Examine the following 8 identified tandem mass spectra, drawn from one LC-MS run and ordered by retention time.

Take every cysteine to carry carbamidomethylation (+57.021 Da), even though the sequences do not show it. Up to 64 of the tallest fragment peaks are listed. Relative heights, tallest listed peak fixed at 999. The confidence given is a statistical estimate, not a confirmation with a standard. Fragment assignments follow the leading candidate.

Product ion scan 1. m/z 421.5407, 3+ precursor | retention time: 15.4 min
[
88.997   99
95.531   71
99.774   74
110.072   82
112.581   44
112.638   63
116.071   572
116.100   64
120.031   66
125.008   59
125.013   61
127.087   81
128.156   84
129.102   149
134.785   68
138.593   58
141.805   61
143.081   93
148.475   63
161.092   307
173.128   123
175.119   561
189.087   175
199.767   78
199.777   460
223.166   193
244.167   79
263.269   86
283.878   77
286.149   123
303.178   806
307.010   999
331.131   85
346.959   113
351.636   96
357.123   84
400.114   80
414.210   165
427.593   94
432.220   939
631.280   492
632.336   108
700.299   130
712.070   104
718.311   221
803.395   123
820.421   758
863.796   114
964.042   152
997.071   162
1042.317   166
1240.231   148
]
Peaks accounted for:
175.119	y1+
303.178	y2+
432.220	y3+
632.336	y5+
189.087	b2+
631.280	b6+
718.311	b7+
286.149	y2-NH3+
414.210	y3-H2O+
700.299	b7-H2O+
161.092	a2+
Ranked matches:
- STNRGDSIEQR: 99%
Calculated monoisotopic mass: 1261.6011 Da
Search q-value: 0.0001
Precursor neutral mass: 1261.600 Da

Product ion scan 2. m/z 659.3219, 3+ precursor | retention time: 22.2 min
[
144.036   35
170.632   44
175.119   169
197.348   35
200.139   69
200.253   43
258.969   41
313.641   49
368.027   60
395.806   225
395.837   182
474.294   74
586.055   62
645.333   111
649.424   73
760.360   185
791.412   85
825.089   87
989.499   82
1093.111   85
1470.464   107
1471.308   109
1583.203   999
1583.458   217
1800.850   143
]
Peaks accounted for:
175.119	y1+
645.333	y5+
760.360	y6+
989.499	y8+
200.139	b2+
Ranked matches:
- AKTEPTEETTKDLQNDR: 90%
Calculated monoisotopic mass: 1974.9494 Da
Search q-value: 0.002
Precursor neutral mass: 1974.944 Da

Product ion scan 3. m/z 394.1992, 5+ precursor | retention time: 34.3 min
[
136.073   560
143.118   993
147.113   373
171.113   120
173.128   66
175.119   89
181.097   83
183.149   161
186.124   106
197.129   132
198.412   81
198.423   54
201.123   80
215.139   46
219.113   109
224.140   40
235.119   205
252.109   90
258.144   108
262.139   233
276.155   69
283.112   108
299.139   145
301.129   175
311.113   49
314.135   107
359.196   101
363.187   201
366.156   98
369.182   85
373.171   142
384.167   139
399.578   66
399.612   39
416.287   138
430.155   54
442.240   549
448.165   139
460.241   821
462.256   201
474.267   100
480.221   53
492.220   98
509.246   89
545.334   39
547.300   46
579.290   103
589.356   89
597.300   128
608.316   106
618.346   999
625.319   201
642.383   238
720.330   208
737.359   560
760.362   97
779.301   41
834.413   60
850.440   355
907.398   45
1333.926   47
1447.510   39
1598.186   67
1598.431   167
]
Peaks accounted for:
147.113	y1+
262.139	y2+
363.187	y3+
460.241	y4+
597.300	y5+
760.362	y6+
907.398	y7+
258.144	b2+
509.246	b4+
608.316	b5+
737.359	b6+
369.182	b6++
850.440	b7+
579.290	y5-H2O+
492.220	b4-NH3+
720.330	b6-NH3+
314.135	int PTD
448.165	int M[Oxidation]YH
480.221	int EHNV
136.073	imm Y
Ranked matches:
- KEHNVELPIM[Oxidation]YHPTDK: 99%
Calculated monoisotopic mass: 1965.9618 Da
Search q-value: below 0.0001
Precursor neutral mass: 1965.960 Da

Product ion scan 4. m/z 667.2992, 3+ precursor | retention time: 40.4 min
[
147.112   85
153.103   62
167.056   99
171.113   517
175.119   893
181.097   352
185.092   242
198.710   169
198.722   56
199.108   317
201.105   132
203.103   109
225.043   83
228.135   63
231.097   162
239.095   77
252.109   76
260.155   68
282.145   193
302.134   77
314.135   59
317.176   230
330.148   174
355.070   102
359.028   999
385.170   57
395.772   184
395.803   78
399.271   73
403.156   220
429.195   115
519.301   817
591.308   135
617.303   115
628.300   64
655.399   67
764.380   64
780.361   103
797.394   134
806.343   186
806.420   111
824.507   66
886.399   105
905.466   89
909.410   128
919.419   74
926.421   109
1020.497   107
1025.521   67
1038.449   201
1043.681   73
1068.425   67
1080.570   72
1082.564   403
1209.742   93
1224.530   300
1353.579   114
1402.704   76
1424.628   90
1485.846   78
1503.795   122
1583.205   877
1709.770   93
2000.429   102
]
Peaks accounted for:
175.119	y1+
519.301	y4+
260.155	y4++
797.394	y6+
886.399	y14++
330.148	b3+
617.303	y5-NH3+
780.361	y6-NH3+
909.410	y7-NH3+
1038.449	y8-NH3+
1224.530	y9-NH3+
201.105	a2+
302.134	int TEA
429.195	int PTTE
Ranked matches:
- MPTTEAQWEEYDSTRR: 90%
Calculated monoisotopic mass: 1998.8742 Da
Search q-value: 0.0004
Precursor neutral mass: 1998.876 Da

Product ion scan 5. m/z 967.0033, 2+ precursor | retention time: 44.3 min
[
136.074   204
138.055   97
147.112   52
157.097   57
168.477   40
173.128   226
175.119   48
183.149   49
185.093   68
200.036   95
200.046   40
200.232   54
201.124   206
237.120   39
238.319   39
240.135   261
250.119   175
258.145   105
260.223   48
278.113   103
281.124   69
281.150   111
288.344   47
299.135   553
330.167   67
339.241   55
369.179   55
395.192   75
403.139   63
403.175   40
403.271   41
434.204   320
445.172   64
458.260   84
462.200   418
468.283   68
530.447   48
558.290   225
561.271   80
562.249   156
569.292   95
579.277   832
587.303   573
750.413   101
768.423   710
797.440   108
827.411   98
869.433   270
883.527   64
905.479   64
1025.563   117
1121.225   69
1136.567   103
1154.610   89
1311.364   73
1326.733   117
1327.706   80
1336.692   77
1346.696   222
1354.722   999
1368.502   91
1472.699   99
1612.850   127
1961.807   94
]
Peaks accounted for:
281.150	y2+
395.192	y3+
579.277	y5+
1136.567	y11+
1346.696	y13+
201.124	b2+
330.167	b3+
458.260	b4+
587.303	b5+
797.440	b7+
1354.722	b13+
561.271	y5-H2O+
562.249	y5-NH3+
569.292	b5-H2O+
173.128	a2+
1326.733	a13+
157.097	int PS-CO
185.093	int PS
240.135	int EK-H2O
250.119	int NY-CO
258.145	int EK
278.113	int NY
281.124	int PSN-H2O
299.135	int PSN
339.241	int PLK
462.200	int PSNY
468.283	int KEPL
136.074	imm Y
Ranked matches:
- SLEKEPLKDGSGIPSNYV: 90%
Calculated monoisotopic mass: 1931.9840 Da
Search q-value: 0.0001
Precursor neutral mass: 1931.992 Da

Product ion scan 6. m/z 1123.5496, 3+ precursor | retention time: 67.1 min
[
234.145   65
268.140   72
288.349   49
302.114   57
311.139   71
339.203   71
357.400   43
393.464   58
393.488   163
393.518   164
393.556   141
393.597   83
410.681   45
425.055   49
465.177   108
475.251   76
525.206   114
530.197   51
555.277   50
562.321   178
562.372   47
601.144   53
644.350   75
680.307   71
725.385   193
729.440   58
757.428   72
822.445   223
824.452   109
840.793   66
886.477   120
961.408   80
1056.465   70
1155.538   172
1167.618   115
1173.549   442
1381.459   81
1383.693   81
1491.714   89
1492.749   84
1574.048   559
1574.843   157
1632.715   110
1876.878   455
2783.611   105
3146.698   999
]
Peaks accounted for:
234.145	y2+
562.321	y5+
725.385	y6+
824.452	y7+
644.350	b5+
757.428	b6+
886.477	b7+
1173.549	b10+
1383.693	b12+
268.140	b2-NH3+
1155.538	b10-H2O+
729.440	a6+
339.203	int PIQ
Ranked matches:
- QRYPVIEGDDPIQAETDFQNDIVYSQLSK: 90%
Calculated monoisotopic mass: 3367.6208 Da
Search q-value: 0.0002
Precursor neutral mass: 3367.627 Da

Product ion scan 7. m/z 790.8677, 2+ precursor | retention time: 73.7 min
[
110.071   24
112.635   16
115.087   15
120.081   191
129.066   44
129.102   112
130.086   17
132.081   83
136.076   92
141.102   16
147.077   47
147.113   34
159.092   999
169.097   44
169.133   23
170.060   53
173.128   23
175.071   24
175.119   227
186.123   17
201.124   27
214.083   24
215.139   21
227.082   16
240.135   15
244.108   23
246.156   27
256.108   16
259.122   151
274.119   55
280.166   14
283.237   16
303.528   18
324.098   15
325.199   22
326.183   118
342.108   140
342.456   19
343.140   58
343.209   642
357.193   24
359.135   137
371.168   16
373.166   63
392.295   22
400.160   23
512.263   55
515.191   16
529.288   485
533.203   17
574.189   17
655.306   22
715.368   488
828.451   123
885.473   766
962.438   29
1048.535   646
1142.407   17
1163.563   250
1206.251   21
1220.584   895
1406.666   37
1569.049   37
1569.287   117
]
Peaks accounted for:
175.119	y1+
246.156	y2+
343.209	y3+
529.288	y4+
715.368	y5+
828.451	y6+
885.473	y7+
1048.535	y8+
1163.563	y9+
1220.584	y10+
1406.666	y11+
175.071	b2+
533.203	b5+
325.199	y3-H2O+
326.183	y3-NH3+
512.263	y4-NH3+
343.140	b3-H2O+
400.160	b4-H2O+
515.191	b5-H2O+
147.077	a2+
141.102	int PA-CO
169.097	int PA
244.108	int WG
256.108	int SW-H2O
274.119	int SW
357.193	int GLW
359.135	int WGD
373.166	int WW
136.076	imm Y
159.092	imm W
Ranked matches:
- SSWGDYGLWWPAR: 99%
Calculated monoisotopic mass: 1579.7208 Da
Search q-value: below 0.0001
Precursor neutral mass: 1579.721 Da

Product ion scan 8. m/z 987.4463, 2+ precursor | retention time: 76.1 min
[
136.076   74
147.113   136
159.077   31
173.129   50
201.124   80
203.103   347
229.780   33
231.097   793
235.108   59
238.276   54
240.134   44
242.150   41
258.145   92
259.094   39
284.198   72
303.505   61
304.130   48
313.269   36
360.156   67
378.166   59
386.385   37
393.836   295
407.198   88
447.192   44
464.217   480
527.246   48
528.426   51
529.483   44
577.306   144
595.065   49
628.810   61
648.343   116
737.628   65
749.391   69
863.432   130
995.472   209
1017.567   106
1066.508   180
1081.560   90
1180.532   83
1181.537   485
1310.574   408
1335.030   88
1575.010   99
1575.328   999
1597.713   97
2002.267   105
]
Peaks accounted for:
147.113	y1+
407.198	y3+
464.217	y4+
577.306	y5+
648.343	y6+
749.391	y7+
863.432	y8+
1180.532	y11+
231.097	b2+
378.166	b3+
258.145	y2-H2O+
360.156	b3-H2O+
447.192	b4-H2O+
203.103	a2+
242.150	int ALG
Ranked matches:
- TEFSSLEDAMNTALGMEK: 99%
Calculated monoisotopic mass: 1972.8758 Da
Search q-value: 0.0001
Precursor neutral mass: 1972.878 Da

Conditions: Organism(s): Schistosoma mansoni. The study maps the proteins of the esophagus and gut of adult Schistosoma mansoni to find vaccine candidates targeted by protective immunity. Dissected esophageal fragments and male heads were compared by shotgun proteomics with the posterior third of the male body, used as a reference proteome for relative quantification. Digestion: trypsin.